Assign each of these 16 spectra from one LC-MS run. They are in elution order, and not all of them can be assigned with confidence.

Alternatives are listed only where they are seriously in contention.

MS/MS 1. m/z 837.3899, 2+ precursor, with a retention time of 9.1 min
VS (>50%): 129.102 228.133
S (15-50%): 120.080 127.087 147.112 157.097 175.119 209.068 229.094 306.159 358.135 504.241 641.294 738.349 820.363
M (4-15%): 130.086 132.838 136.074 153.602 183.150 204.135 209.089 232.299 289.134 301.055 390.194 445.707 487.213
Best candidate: GVAMN(+0.98)PIDHPHGGGEGK, about even; or GVAMNPIDHPHGGGEGK isolated at M+1, less likely
A deamidated peptide is hard to tell from a heavier isotope of the unmodified one.
Matched peaks, taking the likeliest candidate: y1 at 147.11, y2 at 204.14, y4 at 390.19, y6 at 504.24, y7 at 641.29, y8 at 738.35, b2 at 157.10, b3 at 228.13, y1-NH3 at 130.09, y6-NH3 at 487.21, a2 at 129.10

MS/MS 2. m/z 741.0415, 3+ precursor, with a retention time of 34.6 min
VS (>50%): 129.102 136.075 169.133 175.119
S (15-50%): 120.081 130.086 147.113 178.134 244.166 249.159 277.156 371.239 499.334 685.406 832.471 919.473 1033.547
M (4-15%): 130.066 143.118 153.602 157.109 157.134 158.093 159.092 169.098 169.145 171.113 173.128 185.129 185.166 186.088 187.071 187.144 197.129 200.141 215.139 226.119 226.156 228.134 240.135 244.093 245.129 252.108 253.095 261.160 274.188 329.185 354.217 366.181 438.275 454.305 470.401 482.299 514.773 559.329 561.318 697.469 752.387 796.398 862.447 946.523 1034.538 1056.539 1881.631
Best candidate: IYQRPFGGHMSNFGEKPVR isolated at M+1, almost certain
PTMs: none; Monoisotopic mass: 2219.1058 Da
Matched peaks: y1 at 175.12, y2 at 274.19, y3 at 371.24, y4 at 499.33, y6 at 685.41, y7 at 832.47, y8 at 946.52, y9 at 1033.55, b2 at 277.16, b4 at 561.32, b7 at 862.45, b8 at 919.47, b9 at 1056.54, y1-H2O at 157.11, y1-NH3 at 158.09, y3-NH3 at 354.22, y4-NH3 at 482.30, a2 at 249.16, internal PV-CO at 169.13, internal GE at 187.07, internal PV at 197.13, internal KP at 226.16, internal PF at 245.13, internal GGH at 252.11, imm. F at 120.08, imm. Y at 136.08

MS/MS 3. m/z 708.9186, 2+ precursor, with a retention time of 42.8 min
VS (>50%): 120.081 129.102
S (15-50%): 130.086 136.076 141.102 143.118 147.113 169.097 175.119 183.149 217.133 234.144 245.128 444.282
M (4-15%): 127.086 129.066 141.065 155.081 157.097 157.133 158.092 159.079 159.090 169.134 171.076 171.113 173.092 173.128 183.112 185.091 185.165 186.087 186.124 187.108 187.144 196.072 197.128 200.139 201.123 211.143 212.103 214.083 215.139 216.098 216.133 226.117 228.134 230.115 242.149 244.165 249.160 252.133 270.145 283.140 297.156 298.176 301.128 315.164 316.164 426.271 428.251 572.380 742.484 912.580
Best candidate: FPATSGIGIKPISK isolated at M+1, almost certain
PTMs: none; Monoisotopic mass: 1414.8184 Da
Matched peaks: y1 at 147.11, y2 at 234.14, y4 at 444.28, y5 at 572.38, y7 at 742.48, y9 at 912.58, b2 at 245.13, b3 at 316.16, y1-H2O at 129.10, y1-NH3 at 130.09, y2-H2O at 216.13, y4-H2O at 426.27, a2 at 217.13, internal GIG at 228.13, internal PAT-H2O at 252.13, internal PAT at 270.15, internal PIS at 298.18, internal SGIG at 315.16, imm. F at 120.08

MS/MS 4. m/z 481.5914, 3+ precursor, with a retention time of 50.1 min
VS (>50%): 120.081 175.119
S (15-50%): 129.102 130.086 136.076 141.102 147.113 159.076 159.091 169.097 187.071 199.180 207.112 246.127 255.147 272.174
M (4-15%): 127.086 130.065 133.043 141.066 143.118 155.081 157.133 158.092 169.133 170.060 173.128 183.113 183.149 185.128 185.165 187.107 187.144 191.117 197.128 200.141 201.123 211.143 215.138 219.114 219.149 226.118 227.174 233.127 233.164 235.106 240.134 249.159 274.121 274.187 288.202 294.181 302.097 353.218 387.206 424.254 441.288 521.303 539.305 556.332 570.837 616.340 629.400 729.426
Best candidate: DADVC(+57.02)LLVGARPR isolated at M+1, almost certain
PTMs: carbamidomethylation on C5; Monoisotopic mass: 1440.7507 Da
Matched peaks: y1 at 175.12, y2 at 272.17, y5 at 556.33, y8++ at 441.29, y9++ at 521.30, y10++ at 570.84, b2 at 187.07, b3 at 302.10, y1-NH3 at 158.09, y2-NH3 at 255.15, y5-NH3 at 539.31, a2 at 159.08, internal C(+57.02)LL at 387.21, imm. C(cam) at 133.04

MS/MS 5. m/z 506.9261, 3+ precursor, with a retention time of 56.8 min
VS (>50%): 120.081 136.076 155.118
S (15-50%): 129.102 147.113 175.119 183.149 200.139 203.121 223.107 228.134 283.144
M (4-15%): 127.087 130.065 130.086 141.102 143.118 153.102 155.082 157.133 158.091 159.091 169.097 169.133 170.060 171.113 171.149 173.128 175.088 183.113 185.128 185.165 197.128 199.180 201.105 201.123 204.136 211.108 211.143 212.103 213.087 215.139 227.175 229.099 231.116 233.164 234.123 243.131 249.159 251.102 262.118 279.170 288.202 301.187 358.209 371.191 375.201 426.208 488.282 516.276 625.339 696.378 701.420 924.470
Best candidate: VMSYLPMAHIAER isolated at M+1, highly likely
PTMs: none; Monoisotopic mass: 1516.7530 Da
Matched peaks: y1 at 175.12, y3 at 375.20, y4 at 488.28, y5 at 625.34, y6 at 696.38, y8 at 924.47, b2 at 231.12, y1-NH3 at 158.09, a2 at 203.12, imm. Y at 136.08

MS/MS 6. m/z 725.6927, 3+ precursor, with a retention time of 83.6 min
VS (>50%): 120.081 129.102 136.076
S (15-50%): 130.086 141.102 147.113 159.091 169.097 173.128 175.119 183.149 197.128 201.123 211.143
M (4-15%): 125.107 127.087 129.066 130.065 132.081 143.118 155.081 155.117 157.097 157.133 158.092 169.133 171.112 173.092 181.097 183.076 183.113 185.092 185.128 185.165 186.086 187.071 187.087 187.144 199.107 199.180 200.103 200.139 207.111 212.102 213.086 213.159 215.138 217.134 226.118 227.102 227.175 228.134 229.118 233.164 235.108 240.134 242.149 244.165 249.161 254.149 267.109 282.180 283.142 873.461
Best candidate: LSGSSLPEHETYFFYLQR isolated at M+1, less likely
Matched peaks: y1 at 175.12, y6 at 873.46, b2 at 201.12, y1-NH3 at 158.09, b2-H2O at 183.11, b3-H2O at 240.13, a2 at 173.13, imm. F at 120.08, imm. Y at 136.08

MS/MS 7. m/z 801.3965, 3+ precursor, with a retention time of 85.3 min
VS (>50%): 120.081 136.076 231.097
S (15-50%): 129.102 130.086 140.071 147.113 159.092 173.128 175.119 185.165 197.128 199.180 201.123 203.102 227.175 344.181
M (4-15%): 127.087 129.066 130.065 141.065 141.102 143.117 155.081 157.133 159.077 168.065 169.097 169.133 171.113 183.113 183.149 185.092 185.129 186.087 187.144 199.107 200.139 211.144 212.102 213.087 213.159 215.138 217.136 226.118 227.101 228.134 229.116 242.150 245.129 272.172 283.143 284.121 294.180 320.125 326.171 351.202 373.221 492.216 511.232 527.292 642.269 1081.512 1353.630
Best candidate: TEIIVPDAAHGTNPATAVMC(+57.02)GFK isolated at M+2, highly likely
PTMs: carbamidomethylation on C20; Monoisotopic mass: 2399.1614 Da
Matched peaks: y1 at 147.11, y2 at 294.18, y3 at 351.20, y4 at 511.23, y5 at 642.27, y10 at 1081.51, y13 at 1353.63, b2 at 231.10, b3 at 344.18, y1-H2O at 129.10, y1-NH3 at 130.09, b2-H2O at 213.09, b3-H2O at 326.17, a2 at 203.10, internal PDA at 284.12, internal PDAAH at 492.22, imm. F at 120.08

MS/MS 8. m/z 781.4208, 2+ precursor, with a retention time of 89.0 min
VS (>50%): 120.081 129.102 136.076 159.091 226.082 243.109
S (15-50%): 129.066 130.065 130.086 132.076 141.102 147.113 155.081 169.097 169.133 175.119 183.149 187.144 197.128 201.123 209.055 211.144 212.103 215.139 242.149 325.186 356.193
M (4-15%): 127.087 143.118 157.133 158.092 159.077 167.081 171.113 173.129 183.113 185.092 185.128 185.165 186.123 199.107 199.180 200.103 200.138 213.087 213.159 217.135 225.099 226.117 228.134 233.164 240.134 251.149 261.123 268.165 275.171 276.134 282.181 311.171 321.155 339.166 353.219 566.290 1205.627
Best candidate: NQIPNLLAMYQAGK isolated at M+1, about even
Matched peaks: y1 at 147.11, y3 at 275.17, y5 at 566.29, y11 at 1205.63, b2 at 243.11, b3 at 356.19, y1-H2O at 129.10, y1-NH3 at 130.09, y2-H2O at 186.12, b2-H2O at 225.10, b2-NH3 at 226.08, b3-NH3 at 339.17, internal IPN at 325.19, imm. Y at 136.08

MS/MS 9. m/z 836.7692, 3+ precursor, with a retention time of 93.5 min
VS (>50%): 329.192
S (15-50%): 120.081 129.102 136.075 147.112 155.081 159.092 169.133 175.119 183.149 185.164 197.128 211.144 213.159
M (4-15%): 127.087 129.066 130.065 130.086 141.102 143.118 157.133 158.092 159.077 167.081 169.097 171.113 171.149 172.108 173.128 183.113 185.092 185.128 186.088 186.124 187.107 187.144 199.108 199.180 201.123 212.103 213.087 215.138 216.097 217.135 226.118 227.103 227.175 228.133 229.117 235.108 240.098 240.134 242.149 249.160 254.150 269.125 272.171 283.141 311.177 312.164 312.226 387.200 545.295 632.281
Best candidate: unknown

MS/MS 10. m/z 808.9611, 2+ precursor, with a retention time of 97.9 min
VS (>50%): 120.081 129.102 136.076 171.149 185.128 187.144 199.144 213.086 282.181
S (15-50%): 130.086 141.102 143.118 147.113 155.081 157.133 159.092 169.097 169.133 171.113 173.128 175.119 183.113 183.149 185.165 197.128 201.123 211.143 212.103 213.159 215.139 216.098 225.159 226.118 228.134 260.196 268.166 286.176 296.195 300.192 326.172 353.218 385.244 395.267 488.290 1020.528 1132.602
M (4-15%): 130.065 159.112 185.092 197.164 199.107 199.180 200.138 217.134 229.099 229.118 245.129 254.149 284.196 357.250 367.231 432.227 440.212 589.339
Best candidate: VVTIAPGIFETPMLK isolated at M+1, almost certain
PTMs: none; Monoisotopic mass: 1614.9055 Da
Matched peaks: y1 at 147.11, y2 at 260.20, y4 at 488.29, y5 at 589.34, y10 at 1132.60, b2 at 199.14, b3 at 300.19, y1-H2O at 129.10, y1-NH3 at 130.09, b3-H2O at 282.18, b4-H2O at 395.27, a2 at 171.15, internal APG at 226.12, internal PGI at 268.17, internal TIA at 286.18, internal VTIA at 385.24, imm. F at 120.08

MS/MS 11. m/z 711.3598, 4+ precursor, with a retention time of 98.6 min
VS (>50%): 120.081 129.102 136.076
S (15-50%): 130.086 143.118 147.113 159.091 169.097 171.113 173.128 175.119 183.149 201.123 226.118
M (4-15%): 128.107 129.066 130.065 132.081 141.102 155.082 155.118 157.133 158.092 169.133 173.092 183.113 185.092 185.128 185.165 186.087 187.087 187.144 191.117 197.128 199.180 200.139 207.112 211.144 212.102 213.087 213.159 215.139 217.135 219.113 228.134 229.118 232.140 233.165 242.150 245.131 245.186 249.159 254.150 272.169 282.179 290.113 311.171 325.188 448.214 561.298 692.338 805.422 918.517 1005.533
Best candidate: VTVKPQVDEFTWPDGHSIIMLSEGR isolated at M+1, highly likely
PTMs: none; Monoisotopic mass: 2840.4167 Da
Matched peaks: y1 at 175.12, y2 at 232.14, y4 at 448.21, y5 at 561.30, y6 at 692.34, y7 at 805.42, y9 at 1005.53, b2 at 201.12, y1-NH3 at 158.09, b2-H2O at 183.11, b3-H2O at 282.18, a2 at 173.13, internal PQV at 325.19, imm. F at 120.08, imm. W at 159.09

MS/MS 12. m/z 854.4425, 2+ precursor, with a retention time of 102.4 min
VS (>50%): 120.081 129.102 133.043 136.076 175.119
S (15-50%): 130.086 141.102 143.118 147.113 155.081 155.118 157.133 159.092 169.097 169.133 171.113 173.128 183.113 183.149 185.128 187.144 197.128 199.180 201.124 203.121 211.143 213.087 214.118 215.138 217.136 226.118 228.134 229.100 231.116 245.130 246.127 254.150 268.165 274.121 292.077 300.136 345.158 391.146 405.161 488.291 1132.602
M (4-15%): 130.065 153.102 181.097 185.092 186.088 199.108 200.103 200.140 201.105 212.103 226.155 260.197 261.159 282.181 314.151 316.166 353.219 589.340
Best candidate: VMC(+57.02)IAPGIFETPMLK isolated at M+1, highly likely
PTMs: carbamidomethylation on C3; Monoisotopic mass: 1705.8605 Da
Matched peaks: y1 at 147.11, y2 at 260.20, y4 at 488.29, y5 at 589.34, y10 at 1132.60, b2 at 231.12, b3 at 391.15, y1-H2O at 129.10, y1-NH3 at 130.09, a2 at 203.12, imm. F at 120.08, imm. C(cam) at 133.04

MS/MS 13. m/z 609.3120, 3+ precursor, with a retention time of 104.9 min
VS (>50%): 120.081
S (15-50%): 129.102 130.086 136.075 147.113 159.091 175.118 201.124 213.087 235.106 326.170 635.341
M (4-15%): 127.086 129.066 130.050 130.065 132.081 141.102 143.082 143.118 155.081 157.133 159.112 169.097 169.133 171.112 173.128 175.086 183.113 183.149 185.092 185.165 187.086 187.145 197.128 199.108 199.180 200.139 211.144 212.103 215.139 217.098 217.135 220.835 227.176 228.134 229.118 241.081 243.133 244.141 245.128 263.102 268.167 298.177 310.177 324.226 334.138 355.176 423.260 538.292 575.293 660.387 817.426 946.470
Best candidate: SRFPSLEELMPDIYK isolated at M+1, almost certain
PTMs: none; Monoisotopic mass: 1823.9128 Da
Matched peaks: y1 at 147.11, y2 at 310.18, y3 at 423.26, y4 at 538.29, y5 at 635.34, b2 at 244.14, b5 at 575.29, b7 at 817.43, b8 at 946.47, y1-H2O at 129.10, y1-NH3 at 130.09, internal PSL at 298.18, internal PDI at 326.17, imm. F at 120.08, imm. Y at 136.08

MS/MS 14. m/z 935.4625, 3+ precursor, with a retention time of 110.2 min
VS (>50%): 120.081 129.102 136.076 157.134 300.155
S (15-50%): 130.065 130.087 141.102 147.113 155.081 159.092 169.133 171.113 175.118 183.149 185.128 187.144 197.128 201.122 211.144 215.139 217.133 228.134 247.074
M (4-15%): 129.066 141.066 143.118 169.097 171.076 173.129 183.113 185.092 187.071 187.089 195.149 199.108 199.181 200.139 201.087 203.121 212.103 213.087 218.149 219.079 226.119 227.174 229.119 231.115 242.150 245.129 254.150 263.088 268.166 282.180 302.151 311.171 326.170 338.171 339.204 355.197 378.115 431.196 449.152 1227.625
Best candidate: AIDMMVATLNDPFGVGHMGVTAENLAK isolated at M+2, about even
Matched peaks: y1 at 147.11, y2 at 218.15, y12 at 1227.63, b2 at 185.13, b3 at 300.16, b4 at 431.20, y1-H2O at 129.10, y1-NH3 at 130.09, y2-H2O at 200.14, y2-NH3 at 201.12, a2 at 157.13, internal MVA at 302.15, internal DMM at 378.12, imm. F at 120.08

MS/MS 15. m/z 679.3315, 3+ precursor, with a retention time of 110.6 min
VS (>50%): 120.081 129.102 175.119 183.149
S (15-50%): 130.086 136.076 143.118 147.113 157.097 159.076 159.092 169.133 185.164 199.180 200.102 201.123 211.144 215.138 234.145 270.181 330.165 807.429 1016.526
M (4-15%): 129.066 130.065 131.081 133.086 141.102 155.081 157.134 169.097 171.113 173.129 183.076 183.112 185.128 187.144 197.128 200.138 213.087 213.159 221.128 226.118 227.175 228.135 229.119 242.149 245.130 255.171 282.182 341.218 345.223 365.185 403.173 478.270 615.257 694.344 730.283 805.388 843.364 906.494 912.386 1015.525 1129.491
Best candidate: DMRPDDLSAQVLTDLMSK isolated at M+1, almost certain
PTMs: none; Monoisotopic mass: 2033.9762 Da
Matched peaks: y1 at 147.11, y2 at 234.15, y3 at 365.19, y4 at 478.27, y6 at 694.34, y7 at 807.43, y8 at 906.49, b3 at 403.17, b5 at 615.26, b6 at 730.28, b7 at 843.36, b10 at 1129.49, y1-H2O at 129.10, y1-NH3 at 130.09, b8-H2O at 912.39

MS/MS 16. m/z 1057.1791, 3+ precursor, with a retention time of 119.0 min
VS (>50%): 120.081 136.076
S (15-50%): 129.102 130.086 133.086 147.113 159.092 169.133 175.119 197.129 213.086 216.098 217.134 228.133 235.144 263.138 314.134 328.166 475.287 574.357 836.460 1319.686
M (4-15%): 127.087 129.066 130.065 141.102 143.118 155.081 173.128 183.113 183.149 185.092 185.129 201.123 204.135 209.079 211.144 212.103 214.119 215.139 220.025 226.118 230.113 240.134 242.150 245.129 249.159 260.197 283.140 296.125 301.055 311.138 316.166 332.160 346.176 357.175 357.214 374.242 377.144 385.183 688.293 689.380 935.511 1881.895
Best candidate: YVNDFSVTAGPFTM(+15.99)SAGSPN(+0.98)TAVFDVTNLK isolated at M+2, more likely than not; or YVNDFSVTAGPFTM(+15.99)SAGSPNTAVFDVTNLK isolated at M+3, less likely
A deamidated peptide is hard to tell from a heavier isotope of the unmodified one.
Matched peaks, taking the likeliest candidate: y1 at 147.11, y2 at 260.20, y3 at 374.24, y4 at 475.29, y5 at 574.36, y6 at 689.38, y7 at 836.46, y8 at 935.51, y12 at 1319.69, b2 at 263.14, y1-H2O at 129.10, y1-NH3 at 130.09, y3-NH3 at 357.21, b2-H2O at 245.13, a2 at 235.14, internal GP-CO at 127.09, internal AG at 129.07, internal GP at 155.08, internal VT-CO at 173.13, internal VT-H2O at 183.11, internal SP at 185.09, internal VT at 201.12, internal TAG-H2O at 212.10, internal PN(+0.98) at 213.09, internal VN at 214.12, internal TN at 216.10, internal AGP at 226.12, internal NL at 228.13, internal TAG at 230.11, internal PN(+0.98)T-H2O at 296.13, internal PN(+0.98)T at 314.13, internal PFT-H2O at 328.17, internal PFT at 346.18, internal NDF at 377.14, imm. F at 120.08, imm. Y at 136.08

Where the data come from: Long-term metaproteomics, resolved with metagenomes, was combined with ex situ kinetic tests to study the ecophysiology of a nitrous oxide (N2O)-emitting wastewater treatment plant community across seasons. The aim was to find the environmental and operational triggers of nitrification imbalance that lead to N2O emissions. Runs are activated sludge biomass samples collected over time. Sample details: organism: wastewater treatment plant microbial community; extract: total protein, tryptic peptides. The proteins underwent trypsin digestion. Measured on Q Exactive Plus (HCD).